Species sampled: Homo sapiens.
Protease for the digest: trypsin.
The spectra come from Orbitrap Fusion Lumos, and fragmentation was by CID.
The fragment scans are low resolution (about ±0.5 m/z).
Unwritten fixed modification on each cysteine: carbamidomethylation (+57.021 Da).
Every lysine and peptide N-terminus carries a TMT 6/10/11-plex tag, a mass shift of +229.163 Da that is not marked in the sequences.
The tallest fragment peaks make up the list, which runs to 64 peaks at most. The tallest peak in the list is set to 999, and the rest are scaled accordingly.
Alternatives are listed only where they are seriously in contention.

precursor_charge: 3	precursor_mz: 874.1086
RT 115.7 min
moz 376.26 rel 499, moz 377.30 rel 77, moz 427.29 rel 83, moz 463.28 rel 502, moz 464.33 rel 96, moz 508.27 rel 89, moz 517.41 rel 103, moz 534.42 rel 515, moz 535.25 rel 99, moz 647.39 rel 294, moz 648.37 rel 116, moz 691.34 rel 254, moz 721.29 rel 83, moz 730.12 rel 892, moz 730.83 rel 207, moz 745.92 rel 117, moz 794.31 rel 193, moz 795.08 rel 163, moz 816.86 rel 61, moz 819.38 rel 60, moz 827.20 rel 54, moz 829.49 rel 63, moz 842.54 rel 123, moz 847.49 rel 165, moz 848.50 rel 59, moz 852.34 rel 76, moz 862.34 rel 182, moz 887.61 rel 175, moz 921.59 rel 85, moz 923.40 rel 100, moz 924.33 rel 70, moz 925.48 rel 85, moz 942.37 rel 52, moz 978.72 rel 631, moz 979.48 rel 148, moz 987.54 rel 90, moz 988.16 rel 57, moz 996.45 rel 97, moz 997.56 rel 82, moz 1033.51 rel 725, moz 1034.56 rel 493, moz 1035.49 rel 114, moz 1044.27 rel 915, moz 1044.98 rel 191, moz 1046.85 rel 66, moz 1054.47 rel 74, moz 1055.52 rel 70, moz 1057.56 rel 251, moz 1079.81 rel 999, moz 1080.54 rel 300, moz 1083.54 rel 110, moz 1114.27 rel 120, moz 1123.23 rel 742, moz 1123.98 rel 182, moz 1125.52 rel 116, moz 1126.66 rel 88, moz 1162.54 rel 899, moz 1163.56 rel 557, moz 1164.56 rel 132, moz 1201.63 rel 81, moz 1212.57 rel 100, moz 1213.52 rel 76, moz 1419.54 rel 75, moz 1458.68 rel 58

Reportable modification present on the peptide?
No, there is none to report.

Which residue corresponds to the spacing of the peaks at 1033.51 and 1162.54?
The gap equals 129.03 and corresponds to glutamate (E), which has a residue mass of 129.04.

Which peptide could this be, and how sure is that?
ENWCTIEPCPDAASLLASK
Estimated probability: 0.99

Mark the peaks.
b17^2 1079.81; b16^2 1044.27; b7 1162.54; y12^2 730.12; b18^2 1123.23; b6 1033.51; b15-18^2 978.72; b7+i 1163.56; y3 534.42; y2 463.28; y1 376.26; b6+i 1034.56; y4 647.39; y13^2 794.31; b13^2 887.61; y6 847.49; b18-18^2 1114.27; y4+i 648.37; b6^2 or y3-17 517.41; y3+i 535.25; y2+i 464.33; b15^2 987.54; y10 1201.63; y1+i 377.30; b12^2 852.34; b9 1419.54; y6-18 829.49; b4 819.38; y6+i 848.50; y12 1458.68

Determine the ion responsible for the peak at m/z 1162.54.
The peak at m/z 1162.54 comes from b7, that is, the first 7 residues (ENWCTIE), charge 1+.

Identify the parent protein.
A-kinase anchor protein 13 (AKAP13, Q12802), residues 1391 to 1409.

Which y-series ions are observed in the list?
y1, y2, y3, y4, y6, y10, y12 and y13.

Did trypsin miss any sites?
No site was missed.